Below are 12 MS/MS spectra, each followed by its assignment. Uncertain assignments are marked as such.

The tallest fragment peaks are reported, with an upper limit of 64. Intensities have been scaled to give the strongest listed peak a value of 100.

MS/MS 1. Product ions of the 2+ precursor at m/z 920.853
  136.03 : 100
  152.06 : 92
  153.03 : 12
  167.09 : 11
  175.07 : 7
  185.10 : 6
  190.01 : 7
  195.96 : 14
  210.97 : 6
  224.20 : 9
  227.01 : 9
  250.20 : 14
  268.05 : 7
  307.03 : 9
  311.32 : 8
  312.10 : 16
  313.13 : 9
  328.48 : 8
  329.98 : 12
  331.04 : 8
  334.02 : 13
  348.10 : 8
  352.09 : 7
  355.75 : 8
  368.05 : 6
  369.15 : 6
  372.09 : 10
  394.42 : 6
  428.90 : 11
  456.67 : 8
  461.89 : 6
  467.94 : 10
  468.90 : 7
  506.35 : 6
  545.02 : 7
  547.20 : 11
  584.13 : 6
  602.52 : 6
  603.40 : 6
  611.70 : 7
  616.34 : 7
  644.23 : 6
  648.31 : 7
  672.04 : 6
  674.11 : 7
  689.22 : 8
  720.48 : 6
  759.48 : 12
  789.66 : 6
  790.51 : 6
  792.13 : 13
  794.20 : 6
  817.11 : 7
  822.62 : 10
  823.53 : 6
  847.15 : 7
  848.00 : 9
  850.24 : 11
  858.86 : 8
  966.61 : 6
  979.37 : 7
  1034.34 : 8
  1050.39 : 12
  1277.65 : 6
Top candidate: unknown
Observed mass: 1839.691 Da

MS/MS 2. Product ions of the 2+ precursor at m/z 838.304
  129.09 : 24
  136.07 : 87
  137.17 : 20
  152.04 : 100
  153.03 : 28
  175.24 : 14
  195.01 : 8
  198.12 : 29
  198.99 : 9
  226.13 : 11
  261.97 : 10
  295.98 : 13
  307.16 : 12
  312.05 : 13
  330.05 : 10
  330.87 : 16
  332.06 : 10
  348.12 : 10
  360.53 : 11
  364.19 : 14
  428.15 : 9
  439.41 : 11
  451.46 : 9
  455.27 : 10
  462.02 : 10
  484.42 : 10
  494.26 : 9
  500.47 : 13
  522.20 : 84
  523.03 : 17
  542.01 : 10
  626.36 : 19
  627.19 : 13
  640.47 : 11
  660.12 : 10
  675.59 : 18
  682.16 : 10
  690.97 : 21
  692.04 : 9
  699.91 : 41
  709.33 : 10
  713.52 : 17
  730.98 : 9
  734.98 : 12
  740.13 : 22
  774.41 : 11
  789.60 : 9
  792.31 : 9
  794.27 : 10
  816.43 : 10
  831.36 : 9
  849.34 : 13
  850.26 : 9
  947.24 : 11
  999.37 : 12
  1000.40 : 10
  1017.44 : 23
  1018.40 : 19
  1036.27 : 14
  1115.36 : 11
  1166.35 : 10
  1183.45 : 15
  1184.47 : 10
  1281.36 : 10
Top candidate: unknown
Observed mass: 1674.593 Da

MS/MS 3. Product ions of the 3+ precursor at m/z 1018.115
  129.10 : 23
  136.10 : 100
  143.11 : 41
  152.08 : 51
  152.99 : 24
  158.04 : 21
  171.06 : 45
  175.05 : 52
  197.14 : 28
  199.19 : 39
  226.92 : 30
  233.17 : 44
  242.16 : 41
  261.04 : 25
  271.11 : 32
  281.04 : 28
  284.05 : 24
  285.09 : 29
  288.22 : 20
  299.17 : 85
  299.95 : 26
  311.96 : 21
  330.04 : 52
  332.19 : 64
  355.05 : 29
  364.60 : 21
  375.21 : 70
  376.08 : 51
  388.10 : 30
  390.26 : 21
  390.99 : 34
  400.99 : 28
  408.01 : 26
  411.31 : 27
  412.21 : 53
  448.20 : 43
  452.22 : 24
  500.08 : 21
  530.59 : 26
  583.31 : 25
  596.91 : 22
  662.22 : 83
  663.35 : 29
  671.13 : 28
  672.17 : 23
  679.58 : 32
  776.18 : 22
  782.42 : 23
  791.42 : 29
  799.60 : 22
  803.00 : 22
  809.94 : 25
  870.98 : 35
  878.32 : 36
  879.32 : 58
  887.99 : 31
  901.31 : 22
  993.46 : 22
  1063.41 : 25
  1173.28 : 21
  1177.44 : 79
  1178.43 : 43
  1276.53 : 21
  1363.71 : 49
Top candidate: not identified
Observed mass: 3051.323 Da

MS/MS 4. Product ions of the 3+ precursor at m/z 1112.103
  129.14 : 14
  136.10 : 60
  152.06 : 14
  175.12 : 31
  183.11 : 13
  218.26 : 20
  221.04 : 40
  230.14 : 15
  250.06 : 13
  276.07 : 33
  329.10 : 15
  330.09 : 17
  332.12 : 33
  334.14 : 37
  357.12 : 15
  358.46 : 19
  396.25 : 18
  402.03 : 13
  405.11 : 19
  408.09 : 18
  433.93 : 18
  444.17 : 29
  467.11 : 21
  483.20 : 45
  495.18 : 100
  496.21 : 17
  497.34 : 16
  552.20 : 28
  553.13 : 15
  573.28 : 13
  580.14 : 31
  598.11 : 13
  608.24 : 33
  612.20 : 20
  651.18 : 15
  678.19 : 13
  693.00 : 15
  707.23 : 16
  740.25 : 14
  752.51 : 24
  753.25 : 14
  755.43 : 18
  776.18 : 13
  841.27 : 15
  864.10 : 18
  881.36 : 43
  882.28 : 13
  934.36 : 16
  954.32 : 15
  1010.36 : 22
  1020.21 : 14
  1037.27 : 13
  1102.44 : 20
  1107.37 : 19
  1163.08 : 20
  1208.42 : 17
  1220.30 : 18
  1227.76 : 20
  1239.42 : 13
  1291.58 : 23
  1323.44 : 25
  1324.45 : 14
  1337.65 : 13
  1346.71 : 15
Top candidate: not identified
Observed mass: 3333.287 Da

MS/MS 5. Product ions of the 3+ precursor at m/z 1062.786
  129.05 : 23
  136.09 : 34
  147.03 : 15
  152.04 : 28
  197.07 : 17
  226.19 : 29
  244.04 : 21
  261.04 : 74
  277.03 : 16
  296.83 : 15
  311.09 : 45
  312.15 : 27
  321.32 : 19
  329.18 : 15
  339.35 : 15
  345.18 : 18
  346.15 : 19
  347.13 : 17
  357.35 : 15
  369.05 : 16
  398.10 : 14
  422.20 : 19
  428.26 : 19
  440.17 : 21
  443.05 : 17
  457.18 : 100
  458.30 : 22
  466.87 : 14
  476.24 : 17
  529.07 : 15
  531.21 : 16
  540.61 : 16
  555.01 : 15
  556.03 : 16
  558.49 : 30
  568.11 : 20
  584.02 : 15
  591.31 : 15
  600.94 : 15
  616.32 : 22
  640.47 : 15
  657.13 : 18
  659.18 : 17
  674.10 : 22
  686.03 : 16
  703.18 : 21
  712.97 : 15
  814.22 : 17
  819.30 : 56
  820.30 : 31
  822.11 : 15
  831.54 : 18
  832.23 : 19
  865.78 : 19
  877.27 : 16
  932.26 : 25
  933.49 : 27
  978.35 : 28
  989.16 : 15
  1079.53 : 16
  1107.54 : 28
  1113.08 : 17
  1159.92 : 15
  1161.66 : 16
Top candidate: KPINYSQFEDSGNDS(ph)DDDFISSSTPVNK (50%); else KPINYSQFEDS(ph)GNDSDDDFISSSTPVNK (45%)
From protein: RAD51-associated protein 1 (Rad51ap1, Q8C551)
Protein positions: 9-36
Observed mass: 3185.336 Da
Peak identities (first sequence): 129.05: y1-H2O | 136.09: Y immonium | 147.03: y1 | 226.19: b2 | 244.04: y2-NH3 | 261.04: y2 | 311.09: a3 | 440.17: y4-NH3 | 457.18: y4 | 458.30: y4 M+1 | 466.87: y9 2+ | 616.32: b5 | 703.18: b6 | 712.97: y13 2+ | 814.22: b7-NH3 | 819.30: y8 | 820.30: y8 M+1 | 932.26: y9 | 978.35: b8 | 1079.53: y10 | 1107.54: b9

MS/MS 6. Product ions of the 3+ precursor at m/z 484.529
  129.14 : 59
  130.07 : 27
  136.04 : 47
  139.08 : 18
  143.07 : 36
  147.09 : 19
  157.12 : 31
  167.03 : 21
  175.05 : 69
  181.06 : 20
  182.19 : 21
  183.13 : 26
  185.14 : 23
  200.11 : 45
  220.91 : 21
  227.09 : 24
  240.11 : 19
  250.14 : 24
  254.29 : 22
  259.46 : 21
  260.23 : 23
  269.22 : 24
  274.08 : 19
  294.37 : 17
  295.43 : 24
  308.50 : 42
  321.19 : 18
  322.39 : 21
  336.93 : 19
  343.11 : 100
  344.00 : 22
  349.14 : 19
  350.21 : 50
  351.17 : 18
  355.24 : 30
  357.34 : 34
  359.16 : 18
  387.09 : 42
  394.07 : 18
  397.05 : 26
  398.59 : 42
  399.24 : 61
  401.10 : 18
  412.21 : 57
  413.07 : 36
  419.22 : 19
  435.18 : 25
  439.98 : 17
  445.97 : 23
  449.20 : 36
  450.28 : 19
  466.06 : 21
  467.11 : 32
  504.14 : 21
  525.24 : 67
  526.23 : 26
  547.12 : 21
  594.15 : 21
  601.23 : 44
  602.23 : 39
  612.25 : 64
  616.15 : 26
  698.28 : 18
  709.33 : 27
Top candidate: AKS(ph)PT(ph)PSLS(ph)PAR (90%)
Elemental formula: C52H93N16O26P3
Share of listed intensity explained: 24%
Cleavages seen: 3 of 11
From protein: Serine/arginine repetitive matrix protein 1 (Srrm1, Q52KI8)
Protein positions: 830-841
Observed mass: 1450.565 Da
Order taken from the database: A1-K2, S3-S9, P10-A11
Peak identities: 157.12: y1-H2O | 175.05: y1 | 200.11: b2 | 274.08: b5-H3PO4 2+ | 343.11: y3 | 349.14: b3-H2O | 412.21: y4-H3PO4 | 525.24: y5-H3PO4 | 526.23: y5-H3PO4 M+1 | 709.33: y7-H3PO4

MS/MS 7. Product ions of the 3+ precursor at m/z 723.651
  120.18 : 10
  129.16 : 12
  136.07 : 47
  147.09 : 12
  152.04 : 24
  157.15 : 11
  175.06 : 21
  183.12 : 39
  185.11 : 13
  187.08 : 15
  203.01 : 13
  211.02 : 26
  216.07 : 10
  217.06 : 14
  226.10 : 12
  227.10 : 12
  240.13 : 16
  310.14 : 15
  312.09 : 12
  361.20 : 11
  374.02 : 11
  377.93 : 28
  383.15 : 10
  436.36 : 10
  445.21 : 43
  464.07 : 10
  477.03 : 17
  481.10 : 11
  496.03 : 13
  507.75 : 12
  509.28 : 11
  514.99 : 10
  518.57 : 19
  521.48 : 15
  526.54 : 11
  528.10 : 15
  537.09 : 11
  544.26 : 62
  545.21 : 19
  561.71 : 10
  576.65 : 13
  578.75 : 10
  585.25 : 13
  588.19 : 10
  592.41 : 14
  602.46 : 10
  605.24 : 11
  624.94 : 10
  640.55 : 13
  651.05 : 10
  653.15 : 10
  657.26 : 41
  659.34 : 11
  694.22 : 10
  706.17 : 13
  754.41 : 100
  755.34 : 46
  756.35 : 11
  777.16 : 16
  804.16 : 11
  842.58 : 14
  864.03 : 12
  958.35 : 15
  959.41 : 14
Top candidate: SDSS(ph)TSRTS(ph)AAGFPLVAAQR (20%); else SDS(ph)STSRTS(ph)AAGFPLVAAQR (10%); else SDS(ph)S(ph)TSRTSAAGFPLVAAQR (10%); else SDSS(ph)TS(ph)RTSAAGFPLVAAQR (10%)
Observed mass: 2167.931 Da
Peak identities (first sequence): 152.04: y2 2+ | 175.06: y1 | 203.01: b2 | 374.02: y3 | 445.21: y4 | 544.26: y5 | 545.21: y5 M+1 | 657.26: y6 | 659.34: b13-H3PO4 2+ | 754.41: y7 | 755.34: y7 M+1 | 958.35: y9

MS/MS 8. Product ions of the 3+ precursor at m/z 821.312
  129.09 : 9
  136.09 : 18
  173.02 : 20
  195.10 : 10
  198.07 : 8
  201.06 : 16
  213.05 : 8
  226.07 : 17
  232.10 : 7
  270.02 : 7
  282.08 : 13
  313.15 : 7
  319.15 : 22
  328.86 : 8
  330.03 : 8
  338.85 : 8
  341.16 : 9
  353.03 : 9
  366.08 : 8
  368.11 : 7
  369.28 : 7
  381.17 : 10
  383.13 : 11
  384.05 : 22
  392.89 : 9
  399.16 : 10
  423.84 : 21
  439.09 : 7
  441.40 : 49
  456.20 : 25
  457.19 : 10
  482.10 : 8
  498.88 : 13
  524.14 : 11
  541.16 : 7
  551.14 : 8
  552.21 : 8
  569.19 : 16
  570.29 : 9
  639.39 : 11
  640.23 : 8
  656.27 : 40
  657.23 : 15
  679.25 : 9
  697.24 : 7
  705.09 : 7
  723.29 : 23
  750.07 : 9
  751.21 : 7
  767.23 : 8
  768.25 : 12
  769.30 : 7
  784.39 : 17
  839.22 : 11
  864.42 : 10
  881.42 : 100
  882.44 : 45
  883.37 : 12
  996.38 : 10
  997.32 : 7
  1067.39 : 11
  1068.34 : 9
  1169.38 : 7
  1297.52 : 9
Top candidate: not identified
Observed mass: 2460.914 Da

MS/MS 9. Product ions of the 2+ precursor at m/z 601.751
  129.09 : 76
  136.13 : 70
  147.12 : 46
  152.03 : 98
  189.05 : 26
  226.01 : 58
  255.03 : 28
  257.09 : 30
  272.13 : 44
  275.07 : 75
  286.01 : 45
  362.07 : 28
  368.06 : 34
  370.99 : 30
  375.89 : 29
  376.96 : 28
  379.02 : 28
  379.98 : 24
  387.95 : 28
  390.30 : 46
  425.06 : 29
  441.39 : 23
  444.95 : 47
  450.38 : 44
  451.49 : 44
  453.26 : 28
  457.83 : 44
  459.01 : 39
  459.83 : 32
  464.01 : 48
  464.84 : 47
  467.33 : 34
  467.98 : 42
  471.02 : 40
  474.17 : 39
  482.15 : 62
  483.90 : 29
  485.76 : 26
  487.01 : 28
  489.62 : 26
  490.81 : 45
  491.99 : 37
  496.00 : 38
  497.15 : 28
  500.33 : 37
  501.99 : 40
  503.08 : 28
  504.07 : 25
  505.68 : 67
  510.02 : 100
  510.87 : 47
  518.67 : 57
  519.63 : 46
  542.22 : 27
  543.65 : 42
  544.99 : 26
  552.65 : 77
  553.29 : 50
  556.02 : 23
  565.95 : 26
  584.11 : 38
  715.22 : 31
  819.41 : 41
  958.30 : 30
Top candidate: S(ph)ESGKEDDKK (90%); else SES(ph)GKEDDKK (10%)
Elemental formula: C44H76N13O24P
Share of listed intensity explained: 18%
Cleavages seen: 4 of 9
From protein: Translocation protein SEC62 (Sec62, Q8BU14)
Protein positions: 115-124
Observed mass: 1201.487 Da
Order taken from the database: S1-S3, G4-D7
Peak identities (first sequence): 129.09: y1-H2O | 147.12: y1 | 257.09: y2-H2O | 275.07: y2 | 286.01: b3-H3PO4 | 390.30: y3 | 552.65: parent-H3PO4 2+ | 819.41: y7 | 958.30: b9-H3PO4

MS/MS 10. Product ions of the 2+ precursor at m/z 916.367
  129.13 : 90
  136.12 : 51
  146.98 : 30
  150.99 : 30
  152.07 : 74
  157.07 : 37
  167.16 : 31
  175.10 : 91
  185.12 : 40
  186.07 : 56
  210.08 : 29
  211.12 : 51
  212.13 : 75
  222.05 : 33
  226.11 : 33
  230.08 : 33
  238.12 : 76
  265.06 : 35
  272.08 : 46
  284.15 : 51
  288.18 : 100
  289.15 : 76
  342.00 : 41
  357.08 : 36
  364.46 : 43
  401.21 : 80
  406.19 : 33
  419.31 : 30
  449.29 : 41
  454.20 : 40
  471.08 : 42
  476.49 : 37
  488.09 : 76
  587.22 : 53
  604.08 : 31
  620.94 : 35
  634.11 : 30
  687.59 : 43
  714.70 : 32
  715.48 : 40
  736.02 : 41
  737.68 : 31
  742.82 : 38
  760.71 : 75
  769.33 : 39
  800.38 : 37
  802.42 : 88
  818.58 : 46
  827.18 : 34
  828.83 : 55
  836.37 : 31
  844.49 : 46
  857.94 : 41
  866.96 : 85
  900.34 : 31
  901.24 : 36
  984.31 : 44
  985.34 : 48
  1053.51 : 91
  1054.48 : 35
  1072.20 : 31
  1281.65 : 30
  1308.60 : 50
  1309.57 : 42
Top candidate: KTS(ph)SVS(ph)S(ph)ISQVSPER (25%); else KTSS(ph)VS(ph)S(ph)ISQVSPER (20%); else KTS(ph)S(ph)VSS(ph)ISQVSPER (15%); else KTS(ph)S(ph)VS(ph)SISQVSPER (15%)
Observed mass: 1830.719 Da
Peak identities (first sequence): 157.07: y1-H2O | 175.10: y1 | 212.13: b2-H2O | 230.08: b2 | 401.21: y3 | 488.09: y4 | 587.22: y5 | 715.48: y6 | 802.42: y7

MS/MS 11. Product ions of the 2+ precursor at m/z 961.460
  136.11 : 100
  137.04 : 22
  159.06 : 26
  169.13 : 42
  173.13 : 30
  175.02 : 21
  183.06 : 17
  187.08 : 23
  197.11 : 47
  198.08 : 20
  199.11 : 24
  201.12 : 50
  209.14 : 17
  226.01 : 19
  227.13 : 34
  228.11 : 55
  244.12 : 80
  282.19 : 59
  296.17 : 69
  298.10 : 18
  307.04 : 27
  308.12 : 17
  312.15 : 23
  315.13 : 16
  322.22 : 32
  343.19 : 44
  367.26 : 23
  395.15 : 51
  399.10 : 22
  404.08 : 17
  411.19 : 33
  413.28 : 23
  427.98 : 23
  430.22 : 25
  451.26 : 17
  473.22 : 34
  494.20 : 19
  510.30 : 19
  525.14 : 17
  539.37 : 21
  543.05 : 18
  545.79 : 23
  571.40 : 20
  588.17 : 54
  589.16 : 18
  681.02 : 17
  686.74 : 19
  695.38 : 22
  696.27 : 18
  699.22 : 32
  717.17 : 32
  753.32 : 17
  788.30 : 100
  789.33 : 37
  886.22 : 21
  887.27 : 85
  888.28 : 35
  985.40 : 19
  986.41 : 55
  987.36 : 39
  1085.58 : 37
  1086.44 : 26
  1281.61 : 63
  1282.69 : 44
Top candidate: LSVQDPVVVVAEDS(ph)QEK (99%)
Elemental formula: C79H133N20O33P
Share of listed intensity explained: 43%
Cleavages seen: 5 of 16
From protein: Solute carrier family 38 member 10 (Slc38a10, Q5I012)
Protein positions: 428-444
Observed mass: 1920.905 Da
Order taken from the database: L1-S2, V3-V9, A11-D13, Q15-K17
Peak identities: 173.13: a2 | 183.06: b2-H2O | 201.12: b2 | 282.19: b3-H2O | 404.08: y3 | 411.19: b4-NH3 | 473.22: y4-H3PO4 | 525.14: b5-H2O | 543.05: b5 or y9 2+ | 571.40: y4 | 588.17: y5-H3PO4 | 589.16: y5-H3PO4 M+1 | 717.17: y6-H3PO4 | 788.30: y7-H3PO4 | 789.33: y7-H3PO4 M+1 | 886.22: y7 | 887.27: y8-H3PO4 | 888.28: y8-H3PO4 M+1 | 985.40: y8 | 986.41: y9-H3PO4 | 987.36: y9-H3PO4 M+1 | 1085.58: y10-H3PO4 | 1086.44: y10-H3PO4 M+1 | 1281.61: y12-H3PO4

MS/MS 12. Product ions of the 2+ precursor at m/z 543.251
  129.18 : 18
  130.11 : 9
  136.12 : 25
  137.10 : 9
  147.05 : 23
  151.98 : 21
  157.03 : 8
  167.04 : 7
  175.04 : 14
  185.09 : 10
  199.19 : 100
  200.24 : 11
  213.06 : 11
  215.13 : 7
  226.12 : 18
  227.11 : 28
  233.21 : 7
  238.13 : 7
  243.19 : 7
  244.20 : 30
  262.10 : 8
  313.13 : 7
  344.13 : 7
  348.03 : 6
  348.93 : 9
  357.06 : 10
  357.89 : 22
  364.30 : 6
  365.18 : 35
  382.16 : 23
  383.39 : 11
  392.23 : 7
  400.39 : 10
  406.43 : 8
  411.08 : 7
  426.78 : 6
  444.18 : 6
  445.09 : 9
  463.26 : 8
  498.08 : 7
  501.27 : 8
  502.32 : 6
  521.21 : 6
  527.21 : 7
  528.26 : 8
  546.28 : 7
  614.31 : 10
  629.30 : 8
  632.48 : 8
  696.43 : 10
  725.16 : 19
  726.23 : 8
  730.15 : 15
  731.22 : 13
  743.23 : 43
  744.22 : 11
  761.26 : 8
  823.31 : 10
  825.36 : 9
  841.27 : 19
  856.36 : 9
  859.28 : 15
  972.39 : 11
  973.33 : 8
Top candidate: IIETMSS(ph)PK (98%)
Elemental formula: C43H77N10O18PS
Share of listed intensity explained: 35%
Cleavages seen: 8 of 8
From protein: Kinesin-like protein KIF20B (Kif20b, Q80WE4)
Protein positions: 1705-1713
Observed mass: 1084.487 Da
Order taken from the database: none
Peak identities: 147.05: y1 | 199.19: a2 | 226.12: y2-H2O | 227.11: b2 | 244.20: y2 | 313.13: y3-H3PO4 | 411.08: y3 | 498.08: y4 | 629.30: y5 | 730.15: y6 | 761.26: y7-H3PO4 | 841.27: y7-H2O or b8-H3PO4 | 859.28: y7 | 972.39: y8 | 973.33: y8 M+1

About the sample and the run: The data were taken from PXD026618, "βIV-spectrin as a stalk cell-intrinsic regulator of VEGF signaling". The sample analysed here came from Mus musculus. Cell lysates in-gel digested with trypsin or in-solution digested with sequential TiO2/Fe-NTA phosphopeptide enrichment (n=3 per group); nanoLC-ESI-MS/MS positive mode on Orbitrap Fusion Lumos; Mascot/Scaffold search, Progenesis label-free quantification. The instrument was Orbitrap Fusion Lumos. Fragments were measured at unit resolution, so match them within 0.5 m/z.